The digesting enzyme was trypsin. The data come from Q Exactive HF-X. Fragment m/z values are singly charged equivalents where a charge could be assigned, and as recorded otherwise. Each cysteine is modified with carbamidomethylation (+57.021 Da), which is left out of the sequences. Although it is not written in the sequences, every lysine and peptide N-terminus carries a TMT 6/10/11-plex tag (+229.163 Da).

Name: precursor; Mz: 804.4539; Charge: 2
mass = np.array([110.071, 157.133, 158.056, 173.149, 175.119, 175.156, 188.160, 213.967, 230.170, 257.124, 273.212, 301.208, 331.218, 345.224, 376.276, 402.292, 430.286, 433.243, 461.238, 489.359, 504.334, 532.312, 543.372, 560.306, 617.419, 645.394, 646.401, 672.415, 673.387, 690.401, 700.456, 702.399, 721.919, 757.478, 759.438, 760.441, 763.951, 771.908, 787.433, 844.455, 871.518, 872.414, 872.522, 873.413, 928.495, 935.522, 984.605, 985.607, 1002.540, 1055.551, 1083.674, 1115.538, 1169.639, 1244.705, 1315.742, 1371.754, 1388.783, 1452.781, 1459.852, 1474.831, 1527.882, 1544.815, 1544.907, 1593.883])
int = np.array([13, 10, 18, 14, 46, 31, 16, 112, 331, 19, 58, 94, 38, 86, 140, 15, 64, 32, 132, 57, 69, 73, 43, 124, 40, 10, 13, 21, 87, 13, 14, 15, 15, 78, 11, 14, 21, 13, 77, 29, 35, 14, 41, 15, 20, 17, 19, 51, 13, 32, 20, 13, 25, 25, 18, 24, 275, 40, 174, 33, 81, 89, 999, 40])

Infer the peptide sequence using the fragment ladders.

The precursor m/z of 804.4539 at charge 2+ translates to a neutral mass of 1606.893 Da.

y ions in order from the C-terminus, measured from water plus a proton (19.018):
y1 376.276: +357.258 = K(+229.16)
y2 489.359: +113.083 = L/I
y3 617.419: +128.060 = Q
y ion 935.522: +318.103 = a gap of unknown composition
Taking the last y ion from MH+ leaves 672.38 = a gap of unknown composition

b series, N-terminal end first, starting from the mass of a proton (1.007):
b1 301.208: +300.201 = A with the terminal +229.16
b2 461.238: +160.030 = C(+57.02)
b3 560.306: +99.068 = V
b4 673.387: +113.081 = L/I
b5 787.433: +114.046 = N
b6 844.455: +57.022 = G

The complement of y 617.419 lies 147.03 from b 844.455: M(+15.99)

Result: ACVINGM(ox)QLK, 1606.894 Da (calculated). These steps cannot tell L from I.

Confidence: confident
Explained peaks: 230.17 [cleaved tag], 376.28 [y1], 461.24 [b2], 560.31 [b3], 301.21 [b1], 673.39 [b4], 757.48 [y5-CH4SO], 787.43 [b5], 532.31 [a3], 273.21 [a1], 489.36 [y2], 617.42 [y3], 871.52 [y6-CH4SO], 433.24 [a2], 1055.55 [b8-CH4SO], 844.46 [b6], 1083.67 [y8-CH4SO], 984.61 [y7-CH4SO], 935.52 [y6], 700.46 [y4-CH4SO], 759.44 [a5], 645.39 [a4]